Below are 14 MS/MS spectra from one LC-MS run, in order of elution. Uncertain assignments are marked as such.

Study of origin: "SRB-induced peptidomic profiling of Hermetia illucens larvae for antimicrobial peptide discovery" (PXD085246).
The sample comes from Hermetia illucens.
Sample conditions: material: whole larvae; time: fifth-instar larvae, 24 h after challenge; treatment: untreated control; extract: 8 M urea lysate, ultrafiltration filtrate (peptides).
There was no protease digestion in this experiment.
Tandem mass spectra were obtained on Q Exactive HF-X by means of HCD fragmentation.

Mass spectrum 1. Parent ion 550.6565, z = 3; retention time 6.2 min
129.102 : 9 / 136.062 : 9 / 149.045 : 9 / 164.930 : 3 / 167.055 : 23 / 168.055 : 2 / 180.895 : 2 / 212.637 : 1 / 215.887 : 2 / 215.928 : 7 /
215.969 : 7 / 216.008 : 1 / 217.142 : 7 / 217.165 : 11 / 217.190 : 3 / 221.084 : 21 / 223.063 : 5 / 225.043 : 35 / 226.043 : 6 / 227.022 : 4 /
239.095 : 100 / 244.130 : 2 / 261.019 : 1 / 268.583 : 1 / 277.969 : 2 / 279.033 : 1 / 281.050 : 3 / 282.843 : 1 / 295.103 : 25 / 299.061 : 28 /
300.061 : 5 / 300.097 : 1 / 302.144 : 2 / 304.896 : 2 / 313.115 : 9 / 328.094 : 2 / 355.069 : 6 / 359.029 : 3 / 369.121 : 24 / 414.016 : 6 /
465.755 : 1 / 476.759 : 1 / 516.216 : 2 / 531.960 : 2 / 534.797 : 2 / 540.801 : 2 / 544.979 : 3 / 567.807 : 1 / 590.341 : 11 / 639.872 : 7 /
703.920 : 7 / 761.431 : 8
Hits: {"KDKVVKPRPQQNRG": "90%"}
Chemical formula: C70H124N26O20
Bond coverage: 6 of 13
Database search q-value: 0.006
Observed mass: 1648.948 Da
Order not fixed by the main ion series: P7-G14
Annotated peaks: 476.759 (y8 2+); 540.801 (y9 2+); 590.341 (y10 2+); 639.872 (y11 2+); 703.920 (y12 2+); 761.431 (y13 2+); 244.130 (b2); 544.979 (parent-NH3 3+)

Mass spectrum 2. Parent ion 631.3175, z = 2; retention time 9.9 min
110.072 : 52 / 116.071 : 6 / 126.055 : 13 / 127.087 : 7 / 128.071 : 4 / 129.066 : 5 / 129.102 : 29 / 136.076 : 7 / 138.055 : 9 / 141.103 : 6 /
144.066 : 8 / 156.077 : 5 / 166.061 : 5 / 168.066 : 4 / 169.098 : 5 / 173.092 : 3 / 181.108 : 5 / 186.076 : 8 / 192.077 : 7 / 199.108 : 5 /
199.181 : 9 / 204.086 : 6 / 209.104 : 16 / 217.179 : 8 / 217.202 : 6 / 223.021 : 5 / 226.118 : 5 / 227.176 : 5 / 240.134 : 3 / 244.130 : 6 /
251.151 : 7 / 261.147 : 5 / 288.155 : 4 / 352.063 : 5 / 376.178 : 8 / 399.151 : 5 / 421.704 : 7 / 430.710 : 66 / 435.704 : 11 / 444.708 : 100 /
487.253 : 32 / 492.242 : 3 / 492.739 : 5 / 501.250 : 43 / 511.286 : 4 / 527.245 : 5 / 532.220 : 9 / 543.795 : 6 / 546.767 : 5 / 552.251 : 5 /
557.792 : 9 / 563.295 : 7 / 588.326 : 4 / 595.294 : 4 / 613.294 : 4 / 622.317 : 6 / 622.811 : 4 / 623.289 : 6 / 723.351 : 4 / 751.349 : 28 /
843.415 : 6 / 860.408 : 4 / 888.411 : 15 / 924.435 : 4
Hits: {"EREHAQHLIE": "95%"}
Chemical formula: C53H84N18O18
Bond coverage: 6 of 9
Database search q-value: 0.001
Observed mass: 1260.620 Da
Order not fixed by the main ion series: E1-H4
Annotated peaks: 261.147 (y2); 511.286 (y4); 552.251 (b4); 623.289 (b5); 751.349 (b6); 376.178 (b6 2+); 888.411 (b7); 444.708 (b7 2+); 501.250 (b8 2+); 557.792 (b9 2+); 435.704 (b7-H2O 2+); 492.242 (b8-H2O 2+); 492.739 (b8-NH3 2+); 595.294 (a5); 723.351 (a6); 860.408 (a7); 622.317 (parent-H2O 2+); 622.811 (parent-NH3 2+); 181.108 (internal HA-CO); 199.181 (internal LI-CO); 209.104 (internal HA); 227.176 (internal LI); 251.151 (internal HL); 110.072 (immonium H)

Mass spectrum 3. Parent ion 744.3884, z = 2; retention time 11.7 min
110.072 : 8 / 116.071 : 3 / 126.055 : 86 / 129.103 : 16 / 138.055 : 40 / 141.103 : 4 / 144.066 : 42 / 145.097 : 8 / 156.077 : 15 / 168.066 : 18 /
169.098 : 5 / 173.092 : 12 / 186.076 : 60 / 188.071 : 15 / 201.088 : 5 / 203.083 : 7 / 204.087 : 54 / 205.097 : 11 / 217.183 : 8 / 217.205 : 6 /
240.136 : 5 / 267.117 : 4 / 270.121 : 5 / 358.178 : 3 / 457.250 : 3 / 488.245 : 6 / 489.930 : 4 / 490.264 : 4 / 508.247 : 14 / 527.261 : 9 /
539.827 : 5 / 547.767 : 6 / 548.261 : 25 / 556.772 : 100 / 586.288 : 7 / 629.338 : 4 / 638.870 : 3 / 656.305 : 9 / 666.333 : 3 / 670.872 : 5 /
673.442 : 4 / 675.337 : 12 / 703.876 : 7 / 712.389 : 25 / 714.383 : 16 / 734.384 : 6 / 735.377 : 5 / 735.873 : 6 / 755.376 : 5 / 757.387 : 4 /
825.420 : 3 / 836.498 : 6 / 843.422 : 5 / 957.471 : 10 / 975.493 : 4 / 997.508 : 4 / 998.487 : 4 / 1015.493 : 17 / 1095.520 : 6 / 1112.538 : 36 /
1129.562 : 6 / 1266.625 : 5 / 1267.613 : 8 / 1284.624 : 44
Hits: {"M(ox)FDNKYLKRKE": "90%"}
Chemical formula: C66H106N18O19S
Bond coverage: 4 of 10
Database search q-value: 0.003
Observed mass: 1486.762 Da
Order not fixed by the main ion series: M1-D3, N4-K5, L7-K10
Annotated peaks: 673.442 (y5); 836.498 (y6); 539.827 (y8 2+); 670.872 (b10 2+); 267.117 (a2); 712.389 (parent-CH4SO 2+); 735.377 (parent-H2O 2+); 735.873 (parent-NH3 2+)

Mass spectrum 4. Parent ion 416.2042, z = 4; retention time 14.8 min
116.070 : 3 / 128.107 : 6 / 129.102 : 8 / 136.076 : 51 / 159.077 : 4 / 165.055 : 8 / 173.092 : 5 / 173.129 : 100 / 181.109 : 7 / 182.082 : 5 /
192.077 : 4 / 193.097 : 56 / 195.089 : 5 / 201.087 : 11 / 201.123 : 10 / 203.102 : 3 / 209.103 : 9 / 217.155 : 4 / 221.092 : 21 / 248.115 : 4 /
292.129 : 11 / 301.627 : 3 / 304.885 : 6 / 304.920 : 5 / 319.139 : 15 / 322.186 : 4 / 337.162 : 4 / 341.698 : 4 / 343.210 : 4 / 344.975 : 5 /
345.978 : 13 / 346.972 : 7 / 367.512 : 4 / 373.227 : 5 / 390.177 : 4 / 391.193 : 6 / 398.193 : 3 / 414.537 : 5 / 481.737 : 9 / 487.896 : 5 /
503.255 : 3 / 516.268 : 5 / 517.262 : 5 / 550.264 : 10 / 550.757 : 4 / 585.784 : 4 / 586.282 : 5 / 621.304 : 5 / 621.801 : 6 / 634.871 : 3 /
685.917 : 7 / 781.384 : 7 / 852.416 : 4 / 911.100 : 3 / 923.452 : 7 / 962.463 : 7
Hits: {"SLGYAAHGAHGHLAHY": "99%"}
Chemical formula: C75H104N24O20
Bond coverage: 9 of 15
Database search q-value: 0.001
Observed mass: 1660.788 Da
Order not fixed by the main ion series: S1-L2, G3-Y4, G8-H12
Annotated peaks: 182.082 (y1); 319.139 (y2); 390.177 (y3); 503.255 (y4); 962.463 (y9); 481.737 (y9 2+); 550.264 (y10 2+); 585.784 (y11 2+); 621.304 (y12 2+); 414.537 (y12 3+); 487.896 (y14 3+); 201.123 (b2); 173.129 (a2); 181.109 (internal AH-CO); 193.097 (internal GY-CO); 195.089 (internal HG); 209.103 (internal AH); 221.092 (internal GY); 292.129 (internal GYA); 322.186 (internal HLA); 337.162 (internal AAHG); 136.076 (immonium Y); 586.282 (y11 2+ isotope); 621.801 (y12 2+ isotope)

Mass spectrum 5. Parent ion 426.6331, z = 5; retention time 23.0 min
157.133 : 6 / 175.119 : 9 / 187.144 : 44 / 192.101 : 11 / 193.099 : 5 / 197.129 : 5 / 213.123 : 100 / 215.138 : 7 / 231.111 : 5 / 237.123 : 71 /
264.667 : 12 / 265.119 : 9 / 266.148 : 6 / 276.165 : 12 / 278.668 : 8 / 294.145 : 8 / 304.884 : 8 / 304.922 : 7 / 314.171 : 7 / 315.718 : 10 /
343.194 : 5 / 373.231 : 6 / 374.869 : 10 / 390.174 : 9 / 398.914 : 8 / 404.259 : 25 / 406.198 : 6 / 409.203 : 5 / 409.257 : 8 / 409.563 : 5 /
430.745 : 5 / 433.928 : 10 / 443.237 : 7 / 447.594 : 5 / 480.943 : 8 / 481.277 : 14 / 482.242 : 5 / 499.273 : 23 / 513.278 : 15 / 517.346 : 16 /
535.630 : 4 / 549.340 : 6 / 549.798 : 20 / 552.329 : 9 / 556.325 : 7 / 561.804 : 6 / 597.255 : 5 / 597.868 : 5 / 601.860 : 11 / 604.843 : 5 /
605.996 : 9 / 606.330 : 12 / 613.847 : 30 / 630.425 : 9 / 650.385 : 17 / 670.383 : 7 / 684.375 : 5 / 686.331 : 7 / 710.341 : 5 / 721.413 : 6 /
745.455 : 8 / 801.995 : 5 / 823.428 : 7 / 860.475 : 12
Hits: {"ALEWIRTHPPKDEPQRR": "90%"}
Chemical formula: C94H149N31O26
Bond coverage: 6 of 16
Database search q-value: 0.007
Observed mass: 2128.129 Da
Order not fixed by the main ion series: A1-E3, W4-H8, P10-D12, P14-R16
Annotated peaks: 175.119 (y1); 556.325 (y4); 278.668 (y4 2+); 343.194 (y5 2+); 513.278 (y8 2+); 561.804 (y9 2+); 374.869 (y9 3+); 605.996 (y14 3+); 314.171 (b3); 482.242 (b4-H2O); 157.133 (a2); 606.330 (y14 3+ isotope)

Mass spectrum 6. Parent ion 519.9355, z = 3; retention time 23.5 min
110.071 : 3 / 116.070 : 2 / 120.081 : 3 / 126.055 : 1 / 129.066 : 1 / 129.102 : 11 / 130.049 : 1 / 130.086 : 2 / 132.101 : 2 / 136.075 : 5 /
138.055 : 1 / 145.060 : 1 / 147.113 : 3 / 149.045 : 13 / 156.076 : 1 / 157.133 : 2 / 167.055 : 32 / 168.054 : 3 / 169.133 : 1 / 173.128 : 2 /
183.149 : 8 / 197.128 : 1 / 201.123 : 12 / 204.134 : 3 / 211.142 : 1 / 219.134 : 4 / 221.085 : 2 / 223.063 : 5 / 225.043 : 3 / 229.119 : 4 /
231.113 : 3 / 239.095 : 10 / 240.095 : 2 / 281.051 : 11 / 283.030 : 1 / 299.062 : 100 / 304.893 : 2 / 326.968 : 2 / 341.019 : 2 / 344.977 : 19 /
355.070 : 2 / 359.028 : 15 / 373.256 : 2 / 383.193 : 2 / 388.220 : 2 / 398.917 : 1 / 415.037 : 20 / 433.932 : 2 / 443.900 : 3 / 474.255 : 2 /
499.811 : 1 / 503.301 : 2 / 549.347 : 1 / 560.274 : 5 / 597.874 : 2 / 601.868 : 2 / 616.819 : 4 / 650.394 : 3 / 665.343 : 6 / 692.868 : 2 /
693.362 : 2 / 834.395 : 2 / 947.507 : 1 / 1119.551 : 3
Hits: {"VEPIGDGPKYNPSGK": "90%"}
Chemical formula: C69H108N18O23
Bond coverage: 7 of 14
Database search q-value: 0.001
Observed mass: 1556.785 Da
Order not fixed by the main ion series: V1-E2, G5-D6, G7-N11, P12-S13
Annotated peaks: 147.113 (y1); 204.134 (y2); 388.220 (y4); 947.507 (y9); 474.255 (y9 2+); 1119.551 (y11); 560.274 (y11 2+); 616.819 (y12 2+); 665.343 (y13 2+); 443.900 (y13 3+); 229.119 (b2); 129.102 (y1-H2O); 130.086 (y1-NH3); 201.123 (a2); 136.075 (immonium Y)

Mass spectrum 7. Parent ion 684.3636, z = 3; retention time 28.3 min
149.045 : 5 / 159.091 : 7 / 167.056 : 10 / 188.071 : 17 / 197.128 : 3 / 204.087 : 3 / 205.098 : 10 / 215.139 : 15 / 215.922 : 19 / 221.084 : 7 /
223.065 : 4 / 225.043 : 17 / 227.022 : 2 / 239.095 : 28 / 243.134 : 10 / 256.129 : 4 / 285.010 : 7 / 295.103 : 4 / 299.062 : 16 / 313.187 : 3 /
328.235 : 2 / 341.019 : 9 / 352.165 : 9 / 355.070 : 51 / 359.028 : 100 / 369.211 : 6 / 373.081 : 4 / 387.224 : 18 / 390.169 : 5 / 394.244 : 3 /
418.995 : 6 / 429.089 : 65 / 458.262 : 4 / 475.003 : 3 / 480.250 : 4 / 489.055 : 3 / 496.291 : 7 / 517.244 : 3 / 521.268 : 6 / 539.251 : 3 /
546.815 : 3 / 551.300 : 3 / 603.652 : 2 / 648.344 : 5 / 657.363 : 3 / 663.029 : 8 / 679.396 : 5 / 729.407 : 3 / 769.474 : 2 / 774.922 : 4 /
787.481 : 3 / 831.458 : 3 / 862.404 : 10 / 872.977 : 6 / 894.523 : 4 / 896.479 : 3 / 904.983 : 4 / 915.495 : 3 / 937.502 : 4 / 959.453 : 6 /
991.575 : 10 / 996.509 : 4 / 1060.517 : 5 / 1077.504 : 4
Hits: {"LEM(ox)IGRNETPSKKAKFW": "99%"}
Chemical formula: C92H147N25O26S
Bond coverage: 10 of 16
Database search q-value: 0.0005
Observed mass: 2050.069 Da
Order not fixed by the main ion series: L1-E2, G5-E8, S11-K12, A14-K15
Annotated peaks: 205.098 (y1); 352.165 (y2); 551.300 (y4); 679.396 (y5); 894.523 (y7); 991.575 (y8); 496.291 (y8 2+); 546.815 (y9 2+); 774.922 (y13 2+); 831.458 (y14 2+); 904.983 (y15 2+); 603.652 (y15 3+); 243.134 (b2); 390.169 (b3); 959.453 (b8); 1060.517 (b9); 872.977 (y15-CH4SO 2+); 896.479 (y15-NH3 2+); 996.509 (b9-CH4SO); 915.495 (b16-NH3 2+); 215.139 (a2); 663.029 (parent-CH4SO 3+); 159.091 (immonium W)

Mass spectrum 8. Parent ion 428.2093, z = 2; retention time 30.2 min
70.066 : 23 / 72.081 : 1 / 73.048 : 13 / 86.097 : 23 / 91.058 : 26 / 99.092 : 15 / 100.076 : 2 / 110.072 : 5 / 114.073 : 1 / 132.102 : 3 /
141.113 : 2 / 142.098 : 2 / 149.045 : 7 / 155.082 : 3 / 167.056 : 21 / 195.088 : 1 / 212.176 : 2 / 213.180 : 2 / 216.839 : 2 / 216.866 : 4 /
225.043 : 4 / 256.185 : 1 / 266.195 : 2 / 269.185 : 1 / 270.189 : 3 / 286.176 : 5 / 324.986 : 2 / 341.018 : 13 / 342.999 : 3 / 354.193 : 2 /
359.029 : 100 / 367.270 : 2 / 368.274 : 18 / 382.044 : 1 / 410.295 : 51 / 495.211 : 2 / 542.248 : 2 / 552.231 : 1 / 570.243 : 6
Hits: {"HGGFGGGPGL": "90%"}
Chemical formula: C38H54N12O11
Bond coverage: 3 of 9
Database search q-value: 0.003
Observed mass: 854.404 Da
Order not fixed by the main ion series: H1-G2, G3-G7, P8-G9
Annotated peaks: 132.102 (y1); 286.176 (y3); 195.088 (b2); 570.243 (b7); 495.211 (b6-H2O); 552.231 (b7-H2O); 542.248 (a7); 70.066 (immonium P); 86.097 (immonium L/I); 110.072 (immonium H)

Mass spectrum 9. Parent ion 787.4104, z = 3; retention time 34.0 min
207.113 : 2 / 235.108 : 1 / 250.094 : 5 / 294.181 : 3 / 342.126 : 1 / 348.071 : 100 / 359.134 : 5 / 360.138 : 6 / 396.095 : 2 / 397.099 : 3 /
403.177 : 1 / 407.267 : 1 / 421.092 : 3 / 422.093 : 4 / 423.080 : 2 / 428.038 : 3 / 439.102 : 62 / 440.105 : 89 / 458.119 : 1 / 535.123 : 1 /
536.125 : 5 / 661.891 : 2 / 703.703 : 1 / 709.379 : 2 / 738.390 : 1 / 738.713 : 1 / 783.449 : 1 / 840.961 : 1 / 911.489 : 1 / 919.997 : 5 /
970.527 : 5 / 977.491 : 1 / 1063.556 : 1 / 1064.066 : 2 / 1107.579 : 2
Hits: {"FSWTGTDKDGRKFNQGKIFK": "90%"}
Chemical formula: C108H162N30O30
Bond coverage: 10 of 19
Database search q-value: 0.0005
Observed mass: 2359.209 Da
Order not fixed by the main ion series: G5-T6, K8-D9, G10-K17
Annotated peaks: 294.181 (y2); 407.267 (y3); 661.891 (y11 2+); 783.449 (y13 2+); 840.961 (y14 2+); 919.997 (y16 2+); 970.527 (y17 2+); 1063.556 (y18 2+); 709.379 (y18 3+); 738.390 (y19 3+); 235.108 (b2); 977.491 (b17 2+); 1107.579 (b19 2+); 911.489 (y16-NH3 2+); 403.177 (b3-H2O); 207.113 (a2); 1064.066 (y18 2+ isotope)

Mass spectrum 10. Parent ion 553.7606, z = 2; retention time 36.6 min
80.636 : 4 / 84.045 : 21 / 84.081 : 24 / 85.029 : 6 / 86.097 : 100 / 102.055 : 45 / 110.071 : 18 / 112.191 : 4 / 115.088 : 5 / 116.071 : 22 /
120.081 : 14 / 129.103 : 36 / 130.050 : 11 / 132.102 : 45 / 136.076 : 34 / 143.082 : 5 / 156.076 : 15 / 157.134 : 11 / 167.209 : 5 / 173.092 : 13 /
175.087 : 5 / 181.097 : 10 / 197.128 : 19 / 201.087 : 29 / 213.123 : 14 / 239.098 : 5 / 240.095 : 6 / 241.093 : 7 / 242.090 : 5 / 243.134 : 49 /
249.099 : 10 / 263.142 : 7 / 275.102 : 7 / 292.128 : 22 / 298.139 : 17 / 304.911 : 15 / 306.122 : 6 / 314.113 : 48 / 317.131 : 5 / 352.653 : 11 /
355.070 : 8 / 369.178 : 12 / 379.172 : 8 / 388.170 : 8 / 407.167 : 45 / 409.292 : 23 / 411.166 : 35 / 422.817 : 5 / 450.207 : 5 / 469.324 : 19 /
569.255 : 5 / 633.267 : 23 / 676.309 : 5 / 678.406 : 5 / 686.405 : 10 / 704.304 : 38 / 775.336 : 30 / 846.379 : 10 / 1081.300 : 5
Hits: {"(pyro)-QHGTPEAAAEI": "99%"}
Chemical formula: C47H71N13O18
Bond coverage: 8 of 10
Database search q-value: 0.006
Observed mass: 1105.507 Da
Order not fixed by the main ion series: Q1-H2, P5-E6
Annotated peaks: 132.102 (y1); 249.099 (b2); 306.122 (b3); 407.167 (b4); 633.267 (b6); 317.131 (b6 2+); 704.304 (b7); 352.653 (b7 2+); 775.336 (b8); 388.170 (b8 2+); 846.379 (b9); 243.134 (y2-H2O); 379.172 (b8-H2O 2+); 84.045 (a1); 676.309 (a7); 115.088 (internal AA-CO); 143.082 (internal AA); 173.092 (internal EA-CO); 201.087 (internal EA); 298.139 (internal PEA); 369.178 (internal PEAA); 569.255 (internal PEAAAE); 86.097 (immonium L/I); 102.055 (immonium E); 110.071 (immonium H)

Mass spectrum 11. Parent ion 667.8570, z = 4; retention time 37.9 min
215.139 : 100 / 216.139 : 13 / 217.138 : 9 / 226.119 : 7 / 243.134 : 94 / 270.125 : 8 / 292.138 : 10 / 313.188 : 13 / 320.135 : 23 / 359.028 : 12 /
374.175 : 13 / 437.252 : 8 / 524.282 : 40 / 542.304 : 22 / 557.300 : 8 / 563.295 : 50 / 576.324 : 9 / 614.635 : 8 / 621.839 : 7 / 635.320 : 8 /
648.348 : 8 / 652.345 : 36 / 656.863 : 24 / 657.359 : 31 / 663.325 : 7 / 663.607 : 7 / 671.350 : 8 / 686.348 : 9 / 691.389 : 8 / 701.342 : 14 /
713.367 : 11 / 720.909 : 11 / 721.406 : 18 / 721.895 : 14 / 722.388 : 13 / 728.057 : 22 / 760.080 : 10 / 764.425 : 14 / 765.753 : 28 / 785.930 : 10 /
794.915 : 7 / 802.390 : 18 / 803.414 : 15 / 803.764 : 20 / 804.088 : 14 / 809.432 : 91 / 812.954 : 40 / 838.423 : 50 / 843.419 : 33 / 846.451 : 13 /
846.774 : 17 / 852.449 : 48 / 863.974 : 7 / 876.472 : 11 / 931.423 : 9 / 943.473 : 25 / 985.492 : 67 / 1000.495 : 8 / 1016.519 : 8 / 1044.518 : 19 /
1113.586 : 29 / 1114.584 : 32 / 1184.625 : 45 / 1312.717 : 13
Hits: {"LEMIGRNETPSKKAKFWQSYVR": "99%"}
Chemical formula: C120H190N34O33S
Bond coverage: 16 of 21
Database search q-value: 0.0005
Observed mass: 2667.399 Da
Order not fixed by the main ion series: G5-E8, Y20-R22
Annotated peaks: 437.252 (y3); 524.282 (y4); 652.345 (y5); 838.423 (y6); 985.492 (y7); 1113.586 (y8); 557.300 (y8 2+); 1184.625 (y9); 1312.717 (y10); 656.863 (y10 2+); 720.909 (y11 2+); 764.425 (y12 2+); 812.954 (y13 2+); 542.304 (y13 3+); 728.057 (y18 3+); 765.753 (y19 3+); 809.432 (y20 3+); 852.449 (y21 3+); 243.134 (b2); 374.175 (b3); 943.473 (b8); 1044.518 (b9); 635.320 (y5-NH3); 648.348 (y10-NH3 2+); 215.139 (a2); 1016.519 (a9); 663.607 (parent-NH3 4+); 313.188 (internal PSK); 657.359 (y10 2+ isotope); 721.406 (y11 2+ isotope); 1114.584 (y8 isotope)

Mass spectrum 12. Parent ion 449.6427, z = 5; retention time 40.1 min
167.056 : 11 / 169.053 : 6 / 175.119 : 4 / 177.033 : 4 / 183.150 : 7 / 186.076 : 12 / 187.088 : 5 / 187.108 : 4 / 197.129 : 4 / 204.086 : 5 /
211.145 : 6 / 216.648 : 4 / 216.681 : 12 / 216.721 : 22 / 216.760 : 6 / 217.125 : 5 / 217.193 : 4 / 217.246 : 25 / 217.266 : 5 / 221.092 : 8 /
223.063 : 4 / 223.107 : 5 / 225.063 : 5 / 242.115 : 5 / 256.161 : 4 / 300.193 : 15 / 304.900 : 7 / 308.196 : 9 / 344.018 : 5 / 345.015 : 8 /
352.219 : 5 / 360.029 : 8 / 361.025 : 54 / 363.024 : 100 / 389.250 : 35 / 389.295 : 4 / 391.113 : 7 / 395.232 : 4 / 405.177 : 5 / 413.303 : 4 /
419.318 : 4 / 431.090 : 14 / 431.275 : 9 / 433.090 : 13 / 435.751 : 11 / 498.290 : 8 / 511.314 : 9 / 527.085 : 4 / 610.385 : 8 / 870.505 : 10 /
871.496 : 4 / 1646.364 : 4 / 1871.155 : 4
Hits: {"TASYPIYSYKSIPYVAHKR": "60%", "none of these": "40%"}
Observed mass: 2243.177 Da
Annotated peaks: 175.119 (y1); 511.314 (y4); 256.161 (y4 2+); 610.385 (y5); 870.505 (y7); 435.751 (y7 2+); 242.115 (b3-H2O); 405.177 (b4-H2O)

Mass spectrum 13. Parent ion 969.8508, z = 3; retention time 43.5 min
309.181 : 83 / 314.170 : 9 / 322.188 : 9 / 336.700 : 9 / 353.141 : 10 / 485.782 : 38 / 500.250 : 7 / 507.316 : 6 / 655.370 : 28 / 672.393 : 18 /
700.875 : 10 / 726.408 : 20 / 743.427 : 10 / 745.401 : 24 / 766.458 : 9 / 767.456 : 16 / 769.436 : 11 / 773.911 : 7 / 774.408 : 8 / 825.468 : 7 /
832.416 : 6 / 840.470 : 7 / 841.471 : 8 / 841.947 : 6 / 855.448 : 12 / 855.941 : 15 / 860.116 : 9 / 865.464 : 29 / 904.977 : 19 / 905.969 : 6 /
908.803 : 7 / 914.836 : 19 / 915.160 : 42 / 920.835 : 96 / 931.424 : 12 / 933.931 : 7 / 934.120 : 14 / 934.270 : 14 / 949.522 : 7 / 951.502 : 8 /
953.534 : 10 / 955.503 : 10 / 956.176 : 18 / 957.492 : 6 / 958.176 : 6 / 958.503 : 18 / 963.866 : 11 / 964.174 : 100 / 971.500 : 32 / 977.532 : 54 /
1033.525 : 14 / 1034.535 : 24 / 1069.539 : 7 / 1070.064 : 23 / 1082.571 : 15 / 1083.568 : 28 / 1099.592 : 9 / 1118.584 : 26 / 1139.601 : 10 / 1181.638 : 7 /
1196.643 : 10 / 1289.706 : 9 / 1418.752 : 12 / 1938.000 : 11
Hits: {"AIEWIRAHPSKEQYVEQVAPPRRF": "99%"}
Chemical formula: C133H203N39O35
Bond coverage: 15 of 23
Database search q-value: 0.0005
Observed mass: 2906.531 Da
Order not fixed by the main ion series: A1-E3, I5-R6, P9-K11, P20-R22, R23-F24
Annotated peaks: 322.188 (y2); 672.393 (y5); 336.700 (y5 2+); 743.427 (y6); 485.782 (y8 2+); 1099.592 (y9); 745.401 (y12 2+); 1034.535 (y17 2+); 1070.064 (y18 2+); 314.170 (b3); 500.250 (b4); 769.436 (b6); 840.470 (b7); 977.532 (b8); 1289.706 (b11); 1418.752 (b12); 773.911 (b13 2+); 855.448 (b14 2+); 904.977 (b15 2+); 1938.000 (b16); 1033.525 (b17 2+); 1118.584 (b19 2+); 655.370 (y5-NH3); 726.408 (y6-NH3); 825.468 (y7-NH3); 953.534 (y8-NH3); 1082.571 (y9-NH3); 1181.638 (y10-NH3); 865.464 (y14-NH3 2+); 957.492 (y16-NH3 2+); 1139.601 (y19-NH3 2+); 700.875 (b12-H2O 2+); 964.174 (parent-NH3 3+); 507.316 (internal PPRR); 774.408 (b13 2+ isotope)

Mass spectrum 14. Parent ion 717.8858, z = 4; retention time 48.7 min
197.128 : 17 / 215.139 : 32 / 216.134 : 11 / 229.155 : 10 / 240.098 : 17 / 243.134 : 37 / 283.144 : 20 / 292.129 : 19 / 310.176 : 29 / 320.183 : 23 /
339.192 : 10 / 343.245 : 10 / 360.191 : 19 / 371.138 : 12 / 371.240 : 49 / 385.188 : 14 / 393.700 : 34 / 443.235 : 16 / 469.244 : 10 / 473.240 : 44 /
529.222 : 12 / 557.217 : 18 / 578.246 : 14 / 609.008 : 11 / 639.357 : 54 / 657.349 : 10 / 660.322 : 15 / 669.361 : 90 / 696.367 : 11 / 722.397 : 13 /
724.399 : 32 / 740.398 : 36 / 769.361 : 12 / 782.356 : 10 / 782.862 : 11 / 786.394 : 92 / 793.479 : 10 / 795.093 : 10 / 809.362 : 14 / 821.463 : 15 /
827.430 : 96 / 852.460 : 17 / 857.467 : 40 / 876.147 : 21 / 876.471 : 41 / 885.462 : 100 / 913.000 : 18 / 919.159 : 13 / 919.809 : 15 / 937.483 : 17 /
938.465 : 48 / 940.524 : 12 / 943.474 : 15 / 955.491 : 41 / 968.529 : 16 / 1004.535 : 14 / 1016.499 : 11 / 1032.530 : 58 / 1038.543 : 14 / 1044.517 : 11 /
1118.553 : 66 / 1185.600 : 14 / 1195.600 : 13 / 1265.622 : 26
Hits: {"LEMIGRNETPSKKAKFWQSYVRSL": "90%"}
Chemical formula: C129H206N36O36S
Bond coverage: 9 of 23
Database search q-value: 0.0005
Observed mass: 2867.514 Da
Order not fixed by the main ion series: M3-E8, P10-A14, S19-L24
Annotated peaks: 724.399 (y6); 852.460 (y7); 1038.543 (y8); 1185.600 (y9); 657.349 (y10 2+); 913.000 (y15 2+); 609.008 (y15 3+); 876.147 (y22 3+); 919.159 (y23 3+); 243.134 (b2); 943.474 (b8); 1044.517 (b9); 310.176 (y5-H2O 2+); 469.244 (b4-H2O); 215.139 (a2)